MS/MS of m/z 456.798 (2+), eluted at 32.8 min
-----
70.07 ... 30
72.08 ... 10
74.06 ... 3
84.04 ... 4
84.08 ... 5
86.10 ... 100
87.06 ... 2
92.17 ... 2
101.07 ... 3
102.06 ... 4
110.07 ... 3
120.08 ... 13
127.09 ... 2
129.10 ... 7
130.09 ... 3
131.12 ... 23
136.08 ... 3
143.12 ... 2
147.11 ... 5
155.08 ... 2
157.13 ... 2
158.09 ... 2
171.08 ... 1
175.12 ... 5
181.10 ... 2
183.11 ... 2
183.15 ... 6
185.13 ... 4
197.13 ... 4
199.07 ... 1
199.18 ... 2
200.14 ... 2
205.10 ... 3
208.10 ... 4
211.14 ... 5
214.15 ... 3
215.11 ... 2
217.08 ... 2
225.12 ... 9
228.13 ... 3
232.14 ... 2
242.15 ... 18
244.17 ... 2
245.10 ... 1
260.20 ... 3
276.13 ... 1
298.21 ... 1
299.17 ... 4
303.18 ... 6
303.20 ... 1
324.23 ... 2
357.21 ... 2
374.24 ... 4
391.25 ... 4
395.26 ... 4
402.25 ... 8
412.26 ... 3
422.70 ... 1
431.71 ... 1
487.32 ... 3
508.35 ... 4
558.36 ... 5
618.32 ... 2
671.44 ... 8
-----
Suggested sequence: LQIALNLK [0.99]
Modified residues: none
Formula: C42H77N11O11
Monoisotopic mass: 911.5804 Da
Share of listed intensity explained: 54%
Backbone bonds with an ion: 6 of 7
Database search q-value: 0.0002
From protein: DUF1456 domain-containing protein (VSAL_I1323, B6EKC4)
Protein positions: 92-99
Order taken from the database: L1-Q2
Peak identities:
-----
70.07 ... 30 ?
72.08 ... 10 ?
74.06 ... 3 ?
84.04 ... 4 imm Q-17
84.08 ... 5 imm K-17
86.10 ... 100 imm L/I
87.06 ... 2 imm N
92.17 ... 2 ?
101.07 ... 3 imm Q
102.06 ... 4 ?
110.07 ... 3 ?
120.08 ... 13 ?
127.09 ... 2 ?
129.10 ... 7 y1-18
130.09 ... 3 y1-17
131.12 ... 23 ?
136.08 ... 3 ?
143.12 ... 2 ?
147.11 ... 5 y1
155.08 ... 2 ?
157.13 ... 2 IA-28 internal
158.09 ... 2 ?
171.08 ... 1 ?
175.12 ... 5 ?
181.10 ... 2 ?
183.11 ... 2 ?
183.15 ... 6 ?
185.13 ... 4 IA internal
197.13 ... 4 ?
199.07 ... 1 ?
199.18 ... 2 ?
200.14 ... 2 LN-28 internal
205.10 ... 3 ?
208.10 ... 4 ?
211.14 ... 5 ?
214.15 ... 3 a2
215.11 ... 2 ?
217.08 ... 2 ?
225.12 ... 9 b2-17
228.13 ... 3 LN internal
232.14 ... 2 ?
242.15 ... 18 b2
244.17 ... 2 y4^2
245.10 ... 1 ?
260.20 ... 3 y2
276.13 ... 1 ?
298.21 ... 1 IAL internal
299.17 ... 4 ALN internal
303.18 ... 6 ?
303.20 ... 1 ?
324.23 ... 2 ?
357.21 ... 2 y3-17
374.24 ... 4 y3
391.25 ... 4 ?
395.26 ... 4 ?
402.25 ... 8 ?
412.26 ... 3 IALN internal
422.70 ... 1 ?
431.71 ... 1 ?
487.32 ... 3 y4
508.35 ... 4 ?
558.36 ... 5 y5
618.32 ... 2 ?
671.44 ... 8 y6
-----
Likely interfering peptide: LPLLAPM[Oxidation]SEVAGR (3+), giving y1 175.12, b2 211.14, y2 232.14, y3 303.18, b3 324.23, y4 402.25, b5 508.35, y6 618.32

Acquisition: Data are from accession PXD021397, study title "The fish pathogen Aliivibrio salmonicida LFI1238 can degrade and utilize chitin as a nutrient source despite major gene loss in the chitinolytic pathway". The sample was sourced from Aliivibrio salmonicida LFI1238. Experimental condition: strain: LFI1238; medium: minimal medium with 1% beta-chitin as sole carbon source; time: mid-exponential phase. The digestion used trypsin. The peptide ions were fragmented by HCD; the mass spectrometer was Q Exactive.